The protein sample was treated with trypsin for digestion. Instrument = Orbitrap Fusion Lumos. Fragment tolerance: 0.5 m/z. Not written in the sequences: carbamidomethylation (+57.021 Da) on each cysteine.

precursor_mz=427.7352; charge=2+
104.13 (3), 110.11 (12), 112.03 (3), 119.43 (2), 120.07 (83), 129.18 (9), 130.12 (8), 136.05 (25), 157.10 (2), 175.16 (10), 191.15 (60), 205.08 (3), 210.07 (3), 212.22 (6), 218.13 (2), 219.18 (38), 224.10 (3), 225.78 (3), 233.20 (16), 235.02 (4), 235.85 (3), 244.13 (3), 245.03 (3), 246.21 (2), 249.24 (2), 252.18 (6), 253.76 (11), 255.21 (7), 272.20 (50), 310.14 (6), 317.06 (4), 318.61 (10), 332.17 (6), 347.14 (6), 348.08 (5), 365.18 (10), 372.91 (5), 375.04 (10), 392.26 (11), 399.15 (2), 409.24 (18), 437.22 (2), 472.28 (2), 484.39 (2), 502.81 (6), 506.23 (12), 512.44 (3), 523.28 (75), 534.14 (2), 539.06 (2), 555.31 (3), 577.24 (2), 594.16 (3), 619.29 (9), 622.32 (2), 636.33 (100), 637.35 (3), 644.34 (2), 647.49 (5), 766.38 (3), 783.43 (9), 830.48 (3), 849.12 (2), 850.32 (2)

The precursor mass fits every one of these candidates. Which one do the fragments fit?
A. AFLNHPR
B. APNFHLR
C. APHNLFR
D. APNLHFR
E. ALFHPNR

The answer is A.

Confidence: very strong, 99%
Fragment annotation:
175.16,y1
272.20,y2
409.24,y3
523.28,y4
636.33,y5
318.61,y5(2+)
783.43,y6
219.18,b2
332.17,b3
157.10,y1-H2O
255.21,y2-NH3
506.23,y4-NH3
619.29,y5-NH3
766.38,y6-NH3
191.15,a2
555.31,a5
392.26,y3-NH3 or y6(2+)
110.11,immonium H
120.07,immonium F
637.35,y5+i